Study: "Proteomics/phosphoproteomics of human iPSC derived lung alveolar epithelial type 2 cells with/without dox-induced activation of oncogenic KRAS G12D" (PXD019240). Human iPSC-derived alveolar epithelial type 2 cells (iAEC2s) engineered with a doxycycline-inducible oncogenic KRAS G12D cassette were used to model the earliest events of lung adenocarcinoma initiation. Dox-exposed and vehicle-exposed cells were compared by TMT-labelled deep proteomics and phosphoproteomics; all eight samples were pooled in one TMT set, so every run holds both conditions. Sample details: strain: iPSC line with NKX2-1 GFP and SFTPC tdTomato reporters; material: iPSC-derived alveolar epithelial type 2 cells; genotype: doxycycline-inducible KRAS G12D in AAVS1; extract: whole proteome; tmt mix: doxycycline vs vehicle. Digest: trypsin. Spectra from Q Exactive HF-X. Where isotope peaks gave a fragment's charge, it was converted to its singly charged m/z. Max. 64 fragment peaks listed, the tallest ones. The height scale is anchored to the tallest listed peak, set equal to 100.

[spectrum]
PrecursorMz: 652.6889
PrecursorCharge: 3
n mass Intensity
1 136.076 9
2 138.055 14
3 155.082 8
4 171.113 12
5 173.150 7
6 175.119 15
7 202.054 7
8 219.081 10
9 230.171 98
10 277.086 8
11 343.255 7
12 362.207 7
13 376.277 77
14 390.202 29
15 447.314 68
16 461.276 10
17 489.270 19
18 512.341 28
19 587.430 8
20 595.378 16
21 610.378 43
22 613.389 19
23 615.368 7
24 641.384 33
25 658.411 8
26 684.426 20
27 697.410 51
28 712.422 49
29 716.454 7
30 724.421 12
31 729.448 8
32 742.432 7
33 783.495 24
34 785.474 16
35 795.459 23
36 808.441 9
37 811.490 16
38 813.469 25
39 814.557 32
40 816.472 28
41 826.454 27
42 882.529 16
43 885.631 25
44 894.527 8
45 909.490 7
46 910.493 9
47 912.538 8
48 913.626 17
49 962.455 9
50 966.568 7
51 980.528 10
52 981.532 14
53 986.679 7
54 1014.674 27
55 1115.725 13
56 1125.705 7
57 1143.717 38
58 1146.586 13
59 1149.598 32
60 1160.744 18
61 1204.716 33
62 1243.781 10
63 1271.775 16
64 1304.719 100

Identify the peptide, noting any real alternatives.
TPGK[TMT6plex]EAVAM[Oxidation]ESYAK[TMT6plex]
Match confidence: very strong, 99%

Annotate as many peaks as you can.
230.171 = cleaved tag, 376.277 = y1, 447.314 = y2, 697.410 = y4, 712.422 = internal PGK[TMT6plex]EA, 610.378 = y3, 641.384 = internal PGK[TMT6plex]E, 512.341 = internal PGK[TMT6plex], 826.454 = y5, 813.469 = b6, 795.459 = b6-H2O, 613.389 = b4, 811.490 = internal PGK[TMT6plex]EAV, 595.378 = b4-H2O, 785.474 = a6, 724.421 = b5-H2O, 171.113 = a2, 980.528 = y7-CH4SO, 136.076 = Imm-Y, 808.441 = y5-H2O, 912.538 = b7, 894.527 = b7-H2O, 615.368 = internal GK[TMT6plex]EA, 742.432 = b5, 909.490 = y6-CH4SO

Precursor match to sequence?
The m/z should be 652.6886 in theory, so the error is +0.5 ppm.